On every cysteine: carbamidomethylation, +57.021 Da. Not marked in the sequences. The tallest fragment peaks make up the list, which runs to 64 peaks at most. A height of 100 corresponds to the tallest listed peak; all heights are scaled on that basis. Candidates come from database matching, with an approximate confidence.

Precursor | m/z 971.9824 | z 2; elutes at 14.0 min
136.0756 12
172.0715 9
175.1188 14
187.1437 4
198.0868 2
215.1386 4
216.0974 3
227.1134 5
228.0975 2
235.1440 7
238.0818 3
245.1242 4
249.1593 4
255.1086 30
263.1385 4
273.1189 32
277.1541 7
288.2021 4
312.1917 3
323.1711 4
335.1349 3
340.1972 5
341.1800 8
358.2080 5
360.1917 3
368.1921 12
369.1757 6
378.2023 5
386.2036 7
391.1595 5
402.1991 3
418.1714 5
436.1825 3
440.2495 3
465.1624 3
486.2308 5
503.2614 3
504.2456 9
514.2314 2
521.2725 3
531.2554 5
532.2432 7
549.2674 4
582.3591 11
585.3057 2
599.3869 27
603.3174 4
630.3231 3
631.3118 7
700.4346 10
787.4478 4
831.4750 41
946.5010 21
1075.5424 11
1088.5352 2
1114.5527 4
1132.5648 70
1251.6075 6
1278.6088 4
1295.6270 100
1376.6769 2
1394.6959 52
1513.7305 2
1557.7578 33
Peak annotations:
175.1188: y1
288.2021: y2
599.3869: y5
700.4346: y6
831.4750: y7
946.5010: y8
1075.5424: y9
1132.5648: y10
1295.6270: y11
1394.6959: y12
1557.7578: y13
172.0715: b2
273.1189: b3
386.2036: b4
549.2674: b5
582.3591: y5-NH3
1114.5527: y10-H2O
1278.6088: y11-NH3
1376.6769: y12-H2O
255.1086: b3-H2O
368.1921: b4-H2O
369.1757: b4-NH3
531.2554: b5-H2O
532.2432: b5-NH3
630.3231: b6-H2O
631.3118: b6-NH3
245.1242: a3
358.2080: a4
521.2725: a5
187.1437: internal TL-CO
198.0868: internal NT-H2O
215.1386: internal TL
216.0974: internal NT
235.1440: internal YV-CO
249.1593: internal LY-CO
263.1385: internal YV
277.1541: internal LY
312.1917: internal PTL
360.1917: internal TLY-H2O
378.2023: internal TLY
465.1624: internal YGED
136.0756: imm. Y
Sequence: GNTLYVYGEDMTPTLLR (prob. 0.99)
Formula: C86H135N21O28S; Matched intensity: 87%; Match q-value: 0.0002; Precursor neutral mass: 1941.950 Da; Order not shown by the fragments: G1-N2, P13-L15

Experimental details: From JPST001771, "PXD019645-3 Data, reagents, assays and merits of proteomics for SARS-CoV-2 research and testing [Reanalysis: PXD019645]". Conditions of this sample: material: cells. Protease: trypsin. The instrument used was Orbitrap Fusion Lumos.